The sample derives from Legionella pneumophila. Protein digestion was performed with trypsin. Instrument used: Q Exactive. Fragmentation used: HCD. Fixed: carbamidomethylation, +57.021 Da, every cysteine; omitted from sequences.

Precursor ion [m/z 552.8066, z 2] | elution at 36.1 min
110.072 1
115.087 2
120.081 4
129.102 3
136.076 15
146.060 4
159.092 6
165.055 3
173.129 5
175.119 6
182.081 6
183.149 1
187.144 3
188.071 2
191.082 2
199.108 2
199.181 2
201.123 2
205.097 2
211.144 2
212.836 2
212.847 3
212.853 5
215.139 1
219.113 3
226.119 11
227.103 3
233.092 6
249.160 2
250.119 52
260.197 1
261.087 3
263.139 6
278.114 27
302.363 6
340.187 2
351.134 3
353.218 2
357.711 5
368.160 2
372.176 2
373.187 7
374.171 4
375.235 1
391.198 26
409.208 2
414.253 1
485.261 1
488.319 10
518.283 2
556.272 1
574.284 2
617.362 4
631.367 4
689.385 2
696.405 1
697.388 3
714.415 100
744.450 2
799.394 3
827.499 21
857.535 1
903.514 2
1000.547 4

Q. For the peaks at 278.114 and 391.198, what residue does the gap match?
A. A gap of 113.084 fits leucine or isoleucine (L/I), residue mass 113.084.

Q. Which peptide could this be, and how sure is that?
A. NYLPELSLR [firm]

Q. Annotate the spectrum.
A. 175.119 = y1+; 375.235 = y3+; 488.319 = y4+; 617.362 = y5+; 714.415 = y6+; 357.711 = y6++; 827.499 = y7+; 414.253 = y7++; 278.114 = b2+; 391.198 = b3+; 696.405 = y6-H2O+; 697.388 = y6-NH3+; 261.087 = b2-NH3+; 373.187 = b3-H2O+; 374.171 = b3-NH3+; 799.394 = b7-H2O+; 250.119 = a2+; 173.129 = internal LS-CO; 183.149 = internal LP-CO; 199.108 = internal PE-CO; 201.123 = internal LS; 211.144 = internal LP; 227.103 = internal PE; 340.187 = internal LPE; 136.076 = Y immonium

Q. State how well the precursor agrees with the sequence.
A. m/z calculated: 552.8060. Resulting error: +1.0 ppm.

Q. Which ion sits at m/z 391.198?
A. That's b3+ at m/z 391.198, in other words the first 3 residues (NYL), charge 1+.

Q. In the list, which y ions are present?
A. y1, y3, y4, y5, y6 and y7.

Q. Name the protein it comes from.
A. Peptide MFS transporter (O6C86_09620, A0AAP3HDJ3), residues 10 to 18; it is shared, with other genes numbering 6.